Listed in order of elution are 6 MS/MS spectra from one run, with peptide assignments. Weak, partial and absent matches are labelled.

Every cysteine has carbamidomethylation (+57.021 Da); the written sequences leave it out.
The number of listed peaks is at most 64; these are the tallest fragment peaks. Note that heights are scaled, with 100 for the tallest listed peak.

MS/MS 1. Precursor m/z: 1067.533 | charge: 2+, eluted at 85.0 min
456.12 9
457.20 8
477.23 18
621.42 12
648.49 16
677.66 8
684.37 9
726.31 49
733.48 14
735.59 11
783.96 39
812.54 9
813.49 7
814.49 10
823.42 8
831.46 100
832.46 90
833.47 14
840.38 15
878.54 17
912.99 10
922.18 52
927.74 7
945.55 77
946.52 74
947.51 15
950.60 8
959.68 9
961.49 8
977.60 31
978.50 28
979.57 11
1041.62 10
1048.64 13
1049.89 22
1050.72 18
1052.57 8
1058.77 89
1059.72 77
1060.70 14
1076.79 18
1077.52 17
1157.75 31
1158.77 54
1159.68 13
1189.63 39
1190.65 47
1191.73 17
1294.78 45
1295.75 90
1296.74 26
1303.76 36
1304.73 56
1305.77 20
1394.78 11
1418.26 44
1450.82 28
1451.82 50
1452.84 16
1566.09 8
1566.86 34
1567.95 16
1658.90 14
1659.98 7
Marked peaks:
y4: 477.23
y8: 831.46
y9 +N: 945.55
y11 +VI: 1157.75
y12 +H: 1294.78
y14 +GV: 1450.82
y14²⁺: 726.31
b3 +YEY: 456.12
b5 +IN(deam): 684.37
b7 +GV: 840.38
b8 +H: 977.60
b10 +VI: 1189.63
b11 +N: 1303.76
y8-NH3: 814.49
y9-H2O: 927.74
y10-NH3: 1041.62
b7-NH3: 823.42
a7: 812.54
Sequences that fit:
1. YEYIN(deam)GVHVINPGSISQSR, 85%
2. another sequence or form, 15%

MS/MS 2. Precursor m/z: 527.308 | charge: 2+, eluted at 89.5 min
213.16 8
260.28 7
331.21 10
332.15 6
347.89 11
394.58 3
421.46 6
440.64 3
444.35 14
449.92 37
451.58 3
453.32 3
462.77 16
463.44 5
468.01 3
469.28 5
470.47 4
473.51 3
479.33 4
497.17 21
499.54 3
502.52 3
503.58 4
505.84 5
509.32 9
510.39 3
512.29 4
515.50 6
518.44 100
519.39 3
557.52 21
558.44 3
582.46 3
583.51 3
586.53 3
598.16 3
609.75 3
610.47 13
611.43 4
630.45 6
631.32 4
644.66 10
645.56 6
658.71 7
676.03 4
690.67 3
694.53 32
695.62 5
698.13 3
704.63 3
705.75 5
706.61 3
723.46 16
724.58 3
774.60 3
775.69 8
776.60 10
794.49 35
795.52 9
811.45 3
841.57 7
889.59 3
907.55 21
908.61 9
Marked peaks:
y2 +IK: 260.28
y3 +A: 331.21
y4 +L: 444.35
y5 +I: 557.52
y6 +H: 694.53
y6²⁺: 347.89
y7 +F: 841.57
y8²⁺ +G: 449.92
b2 +(+26)-EG: 213.16
b4 +FH: 497.17
b5 +I: 610.47
b6 +L: 723.46
b7 +A: 794.49
b8 +I: 907.55
b4-H2O: 479.33
b8-H2O: 889.59
a4: 469.28
precursor-H2O²⁺: 518.44
y5 M+1: 558.44
b5 M+1: 611.43
y6 M+1: 695.62
b6 M+1: 724.58
b7 M+1: 795.52
b8 M+1: 908.61
Sequences that fit:
1. (+26)-EGFHILAIK, 85%
2. another sequence or form, 15%

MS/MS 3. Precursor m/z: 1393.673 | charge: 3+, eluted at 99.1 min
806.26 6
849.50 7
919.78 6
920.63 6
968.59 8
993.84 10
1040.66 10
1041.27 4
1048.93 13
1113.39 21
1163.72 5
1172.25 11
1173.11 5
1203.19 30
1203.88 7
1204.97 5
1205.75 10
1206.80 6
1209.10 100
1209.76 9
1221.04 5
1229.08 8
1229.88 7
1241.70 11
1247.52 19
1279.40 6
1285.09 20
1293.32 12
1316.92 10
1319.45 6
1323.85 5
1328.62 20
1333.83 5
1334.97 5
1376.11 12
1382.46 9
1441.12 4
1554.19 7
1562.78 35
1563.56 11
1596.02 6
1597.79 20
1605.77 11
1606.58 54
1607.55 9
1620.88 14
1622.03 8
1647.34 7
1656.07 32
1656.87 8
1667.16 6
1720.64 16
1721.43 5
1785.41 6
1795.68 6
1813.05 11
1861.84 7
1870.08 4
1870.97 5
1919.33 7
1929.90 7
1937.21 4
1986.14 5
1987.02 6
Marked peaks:
y7: 849.50
y18: 1929.90
y19²⁺ +G: 993.84
y23²⁺: 1229.08
y24²⁺ +Q: 1293.32
y25²⁺ +A: 1328.62
y29²⁺: 1562.78
y30²⁺ +S: 1606.58
y31²⁺ +V: 1656.07
y32²⁺ +E: 1720.64
y34²⁺ +GK: 1813.05
y34³⁺: 1209.10
y35²⁺ +N: 1870.08
b17²⁺: 968.59
y20-H2O²⁺: 1048.93
y22-H2O²⁺: 1163.72
y26-H2O²⁺: 1376.11
y34-H2O³⁺: 1203.19
b30-H2O²⁺: 1620.88
Sequences that fit:
1. YYINGKEVSPEELAQLTQQGGNHSAEQSAQAFQQ(deam)AAQR picked at isotope +1, 20%
2. YYINGKEVSPEELAQLTQQGGNHSAEQSAQAFQQAAQ(deam)R picked at isotope +1, 20%
3. YYINGKEVSPEELAQLTQQGGN(deam)HSAEQSAQAFQQAAQR picked at isotope +1, 20%
4. YYINGKEVSPEELAQLTQQGGNHSAEQSAQAFQ(deam)QAAQR picked at isotope +1, 20%
5. another sequence or form, 20%

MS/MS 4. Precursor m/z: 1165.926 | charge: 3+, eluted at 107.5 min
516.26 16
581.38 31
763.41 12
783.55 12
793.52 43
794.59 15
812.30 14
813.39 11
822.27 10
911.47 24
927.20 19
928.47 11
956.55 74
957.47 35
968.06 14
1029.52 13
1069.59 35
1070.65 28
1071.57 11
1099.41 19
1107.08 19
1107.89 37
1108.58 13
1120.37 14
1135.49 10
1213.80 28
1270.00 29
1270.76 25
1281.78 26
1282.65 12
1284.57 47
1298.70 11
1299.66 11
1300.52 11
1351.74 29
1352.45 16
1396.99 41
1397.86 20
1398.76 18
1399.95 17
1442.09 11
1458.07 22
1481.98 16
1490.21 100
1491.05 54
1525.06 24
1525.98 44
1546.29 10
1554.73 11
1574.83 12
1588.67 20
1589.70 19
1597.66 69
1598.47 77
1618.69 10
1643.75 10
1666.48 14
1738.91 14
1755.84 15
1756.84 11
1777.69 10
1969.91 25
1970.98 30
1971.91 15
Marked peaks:
y5: 581.38
y7 +PD: 793.52
y8 +Y: 956.55
y9 +I: 1069.59
y11 +IV: 1281.78
y12 +D: 1396.99
y19²⁺: 1099.41
y23²⁺: 1284.57
y26²⁺ +AQD: 1442.09
y27²⁺ +P: 1490.21
y28²⁺ +Q: 1554.73
y29²⁺ +S: 1597.66
b4: 516.26
b7 +PAQ: 812.30
b12: 1298.70
b15 +TN(deam)E: 1643.75
b20²⁺: 1107.89
b22²⁺ +IV: 1213.80
b24²⁺ +IY: 1351.74
b26²⁺ +PD: 1458.07
b28²⁺ +AY: 1574.83
b29²⁺ +S: 1618.69
y15 or b16-H2O: 1738.91
y7 M+1: 794.59
y8 M+1: 957.47
y9 M+1: 1070.65
y11 M+1: 1282.65
b12 M+1: 1299.66
y12 M+1: 1397.86
Sequences that fit:
1. HYSQPAQDTGNVTN(deam)EITIKDIVIYPDAYSIK picked at isotope +1, 50%
2. HYSQPAQDTGN(deam)VTNEITIKDIVIYPDAYSIK picked at isotope +1, 25%
3. HYSQPAQ(deam)DTGNVTNEITIKDIVIYPDAYSIK picked at isotope +1, 15%

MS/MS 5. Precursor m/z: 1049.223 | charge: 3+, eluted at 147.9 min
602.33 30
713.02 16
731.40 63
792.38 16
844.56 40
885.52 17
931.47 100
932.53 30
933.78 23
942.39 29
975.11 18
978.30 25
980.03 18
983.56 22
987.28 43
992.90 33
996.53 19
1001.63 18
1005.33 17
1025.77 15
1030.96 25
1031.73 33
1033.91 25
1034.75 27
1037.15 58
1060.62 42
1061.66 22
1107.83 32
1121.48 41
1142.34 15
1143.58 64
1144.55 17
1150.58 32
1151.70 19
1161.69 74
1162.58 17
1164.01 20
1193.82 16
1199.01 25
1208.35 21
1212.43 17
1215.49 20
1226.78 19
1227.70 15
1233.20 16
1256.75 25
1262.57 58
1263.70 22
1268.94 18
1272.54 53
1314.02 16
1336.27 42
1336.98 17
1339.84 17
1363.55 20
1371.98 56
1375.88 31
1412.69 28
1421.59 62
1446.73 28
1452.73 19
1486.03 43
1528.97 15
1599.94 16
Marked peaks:
y5: 602.33
y6 +E: 731.40
y7 +I: 844.56
y8 +S: 931.47
y9 +E: 1060.62
y10 +T: 1161.69
y11 +T: 1262.57
y12 +L: 1375.88
y18²⁺: 1001.63
b11: 1143.58
b13 +PV: 1339.84
b14 +I: 1452.73
b15 +F: 1599.94
b17²⁺ +GI: 885.52
b18²⁺ +L: 942.39
b19²⁺ +T: 992.90
b21²⁺ +TE: 1107.83
b24²⁺ +SIE: 1272.54
b25²⁺ +Q: 1336.27
b26²⁺ +A: 1371.98
b27²⁺ +V: 1421.59
b28²⁺ +E: 1486.03
b19-H2O²⁺: 983.56
b22-H2O²⁺: 1142.34
y8 M+1: 932.53
y9 M+1: 1061.66
b11 M+1: 1144.55
y10 M+1: 1162.58
y11 M+1: 1263.70
Sequences that fit:
1. GVSKVNDQTN(deam)VPVIFGILTTESIEQAVER picked at isotope +1, 45%
2. GVSKVN(deam)DQTNVPVIFGILTTESIEQAVER picked at isotope +1, 35%
3. GVSKVNDQ(deam)TNVPVIFGILTTESIEQAVER picked at isotope +1, 10%

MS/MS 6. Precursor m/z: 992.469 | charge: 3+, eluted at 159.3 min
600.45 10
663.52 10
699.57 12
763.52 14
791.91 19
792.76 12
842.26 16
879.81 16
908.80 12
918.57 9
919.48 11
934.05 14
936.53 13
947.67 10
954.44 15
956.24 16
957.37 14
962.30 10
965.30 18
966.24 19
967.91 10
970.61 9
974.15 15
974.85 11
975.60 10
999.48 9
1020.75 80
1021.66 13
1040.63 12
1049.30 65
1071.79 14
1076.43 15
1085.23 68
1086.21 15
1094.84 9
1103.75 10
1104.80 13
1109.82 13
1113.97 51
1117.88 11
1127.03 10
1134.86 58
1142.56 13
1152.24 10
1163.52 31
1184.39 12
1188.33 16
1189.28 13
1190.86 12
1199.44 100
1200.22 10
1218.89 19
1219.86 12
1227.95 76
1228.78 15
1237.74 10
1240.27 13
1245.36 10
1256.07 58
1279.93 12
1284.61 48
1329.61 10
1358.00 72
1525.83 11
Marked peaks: no ion series assigned
Sequences that fit: unidentified

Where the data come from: Sample from Staphylococcus aureus subsp. aureus str. Newman. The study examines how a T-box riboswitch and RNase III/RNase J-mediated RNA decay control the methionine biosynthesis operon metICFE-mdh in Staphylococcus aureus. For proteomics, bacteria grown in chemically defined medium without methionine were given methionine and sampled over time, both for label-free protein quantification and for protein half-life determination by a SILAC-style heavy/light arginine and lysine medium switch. Sample details: strain: Newman; material: cells; medium: chemically defined medium without methionine; treatment: methionine addition after methionine deprivation; dose: 10 mM methionine; time: 240 min after methionine addition; method: Orbitrap Elite, label-free. Protein cleavage by trypsin. The experiment used CID for fragmentation. Expect fragment mass errors of up to 0.5 m/z.